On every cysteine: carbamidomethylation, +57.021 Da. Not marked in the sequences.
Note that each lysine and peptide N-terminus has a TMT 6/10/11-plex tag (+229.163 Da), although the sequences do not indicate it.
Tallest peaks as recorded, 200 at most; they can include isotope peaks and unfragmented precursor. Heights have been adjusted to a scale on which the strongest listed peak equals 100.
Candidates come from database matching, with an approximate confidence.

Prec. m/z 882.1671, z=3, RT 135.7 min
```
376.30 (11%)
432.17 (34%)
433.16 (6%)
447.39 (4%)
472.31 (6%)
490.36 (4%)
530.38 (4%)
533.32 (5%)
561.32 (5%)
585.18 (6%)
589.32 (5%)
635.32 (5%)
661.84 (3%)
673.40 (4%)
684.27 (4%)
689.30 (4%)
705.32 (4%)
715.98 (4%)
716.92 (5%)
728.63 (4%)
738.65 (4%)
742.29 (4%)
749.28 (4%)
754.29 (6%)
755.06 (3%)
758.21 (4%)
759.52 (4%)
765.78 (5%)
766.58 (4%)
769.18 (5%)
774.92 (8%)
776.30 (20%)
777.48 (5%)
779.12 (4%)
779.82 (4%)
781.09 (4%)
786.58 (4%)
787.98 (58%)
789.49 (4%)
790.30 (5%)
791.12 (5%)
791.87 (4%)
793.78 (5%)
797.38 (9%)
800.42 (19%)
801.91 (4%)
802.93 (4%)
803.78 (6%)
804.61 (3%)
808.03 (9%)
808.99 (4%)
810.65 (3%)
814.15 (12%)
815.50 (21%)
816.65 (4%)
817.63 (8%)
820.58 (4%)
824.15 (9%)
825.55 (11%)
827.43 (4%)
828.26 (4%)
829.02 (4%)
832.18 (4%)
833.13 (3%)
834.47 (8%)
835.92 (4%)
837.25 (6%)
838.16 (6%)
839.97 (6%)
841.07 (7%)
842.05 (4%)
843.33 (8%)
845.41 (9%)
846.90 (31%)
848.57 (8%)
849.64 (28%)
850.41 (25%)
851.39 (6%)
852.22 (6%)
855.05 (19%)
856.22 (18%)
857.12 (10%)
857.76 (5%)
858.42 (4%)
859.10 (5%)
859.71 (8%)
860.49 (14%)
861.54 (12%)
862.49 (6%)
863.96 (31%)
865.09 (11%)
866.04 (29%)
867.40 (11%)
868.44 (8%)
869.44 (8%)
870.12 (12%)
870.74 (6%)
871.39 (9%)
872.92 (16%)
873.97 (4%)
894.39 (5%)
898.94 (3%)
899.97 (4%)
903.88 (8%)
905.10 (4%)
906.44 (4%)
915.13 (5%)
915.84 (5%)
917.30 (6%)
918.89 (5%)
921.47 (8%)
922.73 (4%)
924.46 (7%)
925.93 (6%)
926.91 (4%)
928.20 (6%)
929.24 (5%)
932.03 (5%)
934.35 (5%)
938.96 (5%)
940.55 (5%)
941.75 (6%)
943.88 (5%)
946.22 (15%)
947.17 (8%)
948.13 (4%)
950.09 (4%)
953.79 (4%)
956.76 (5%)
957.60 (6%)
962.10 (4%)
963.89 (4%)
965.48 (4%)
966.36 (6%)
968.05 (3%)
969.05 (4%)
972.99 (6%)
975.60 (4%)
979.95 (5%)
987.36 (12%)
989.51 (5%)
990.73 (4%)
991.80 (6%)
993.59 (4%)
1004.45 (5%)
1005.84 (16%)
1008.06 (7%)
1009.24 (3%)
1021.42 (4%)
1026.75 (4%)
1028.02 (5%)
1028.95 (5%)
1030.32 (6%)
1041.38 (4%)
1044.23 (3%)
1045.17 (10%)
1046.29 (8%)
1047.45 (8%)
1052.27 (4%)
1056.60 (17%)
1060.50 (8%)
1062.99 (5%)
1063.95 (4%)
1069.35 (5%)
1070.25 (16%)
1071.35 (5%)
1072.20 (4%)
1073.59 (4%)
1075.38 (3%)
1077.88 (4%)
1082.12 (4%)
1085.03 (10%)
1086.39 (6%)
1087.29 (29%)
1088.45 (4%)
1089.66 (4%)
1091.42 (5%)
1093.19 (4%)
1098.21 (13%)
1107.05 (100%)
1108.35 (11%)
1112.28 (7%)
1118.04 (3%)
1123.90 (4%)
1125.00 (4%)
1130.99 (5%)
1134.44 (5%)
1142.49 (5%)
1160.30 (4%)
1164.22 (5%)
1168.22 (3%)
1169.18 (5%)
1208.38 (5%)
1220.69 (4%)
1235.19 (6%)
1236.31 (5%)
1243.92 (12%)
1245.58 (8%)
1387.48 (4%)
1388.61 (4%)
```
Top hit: SN[Deamidated]TPILVDGKDVMPEVNK (very high)
Mods: deamidation on N2
Elemental formula: C108[13C]12H201N24[15N]3O36S
Theoretical neutral mass: 2643.4762 Da
Mass error: +1.2 ppm
From protein: Glucose-6-phosphate isomerase (GPI, P06744)
Position in protein: 107-124
Order taken from the database: S1-N2, P4-V7, G9-D11, M13-K18
Peak assignments:
432.17 → b2
433.16 → b2 isotope
787.98 → y10++
800.42 → b11++
845.41 → y11++
849.64 → b12++
946.22 → y6
947.17 → y6 isotope
1045.17 → y7
1046.29 → y7 isotope
1056.60 → y15++
1070.25 → b8
1071.35 → b8 isotope
1107.05 → y16++

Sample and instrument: The biological material was derived from Homo sapiens. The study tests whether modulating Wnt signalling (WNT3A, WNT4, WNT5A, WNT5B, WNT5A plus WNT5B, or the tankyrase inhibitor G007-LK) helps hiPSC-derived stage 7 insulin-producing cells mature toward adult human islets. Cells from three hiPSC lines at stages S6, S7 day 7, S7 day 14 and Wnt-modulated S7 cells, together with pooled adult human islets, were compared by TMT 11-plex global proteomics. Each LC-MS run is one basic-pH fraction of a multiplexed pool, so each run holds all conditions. Sample details: run type: fraction series; material: hiPSC-derived pancreatic endocrine cells and adult pancreatic islets (mixed in TMT pool); extract: basic pH reversed-phase peptide fraction. The protease used was trypsin. The fragmentation method was CID, and the measurements were made on Orbitrap Fusion. Fragment m/z values are accurate only to about 0.5.